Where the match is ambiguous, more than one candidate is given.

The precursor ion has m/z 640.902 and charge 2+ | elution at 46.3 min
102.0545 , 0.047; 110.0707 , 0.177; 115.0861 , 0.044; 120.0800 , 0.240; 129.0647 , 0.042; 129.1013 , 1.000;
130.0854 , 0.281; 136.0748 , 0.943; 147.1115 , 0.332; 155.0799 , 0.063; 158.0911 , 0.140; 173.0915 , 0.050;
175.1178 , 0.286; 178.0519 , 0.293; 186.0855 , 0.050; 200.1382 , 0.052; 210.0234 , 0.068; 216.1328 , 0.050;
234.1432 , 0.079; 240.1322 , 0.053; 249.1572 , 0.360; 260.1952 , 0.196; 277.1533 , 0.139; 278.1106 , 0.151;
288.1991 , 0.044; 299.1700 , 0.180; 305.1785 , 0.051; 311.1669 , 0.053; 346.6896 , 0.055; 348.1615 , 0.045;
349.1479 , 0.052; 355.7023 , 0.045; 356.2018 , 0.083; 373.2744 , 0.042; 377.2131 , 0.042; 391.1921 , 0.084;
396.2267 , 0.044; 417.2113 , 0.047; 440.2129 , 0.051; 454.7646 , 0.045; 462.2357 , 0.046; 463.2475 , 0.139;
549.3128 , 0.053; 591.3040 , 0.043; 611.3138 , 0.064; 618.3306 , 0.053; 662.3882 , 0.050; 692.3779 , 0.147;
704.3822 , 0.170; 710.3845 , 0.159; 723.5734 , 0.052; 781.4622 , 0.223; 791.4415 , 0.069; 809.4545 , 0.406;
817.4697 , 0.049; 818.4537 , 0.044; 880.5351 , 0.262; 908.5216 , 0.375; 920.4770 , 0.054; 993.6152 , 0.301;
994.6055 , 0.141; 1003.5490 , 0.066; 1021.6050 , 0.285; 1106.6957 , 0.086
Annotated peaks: 129.1013 = y1-H2O; 809.4545 = b9; 908.5216 = b10; 147.1115 = y1; 993.6152 = a11; 1021.6050 = b11; 130.0854 = y1-NH3; 781.4622 = a9; 260.1952 = y2; 710.3845 = b8; 692.3779 = b8-H2O; 356.2018 = b4; 791.4415 = b9-H2O; 346.6896 = b8-H2O++; 454.7646 = b10++; 396.2267 = b9-H2O++; 373.2744 = y3; 129.0647 = b2
Best hit: AGARPVASVVLLK
Match confidence: 99%
Chemical formula: C58H105N17O15 | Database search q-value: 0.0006 | Organism: Streptomyces coelicolor
Likely co-fragmented peptide: IYNALLQSAASK (2+, m/z 639.85): 234.1432 = y2; 277.1533 = b2; 305.1785 = y3; 391.1921 = b3; 463.2475 = y5; 591.3040 = y6; 704.3822 = y7; 817.4697 = y8

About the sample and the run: Sample species: Streptomyces coelicolor A3(2). Sample conditions: strain: A3(2); material: 70S ribosome fraction; genotype: wild type; treatment: untreated. The protease here was trypsin. Instrument: Q Exactive (fragmentation by HCD).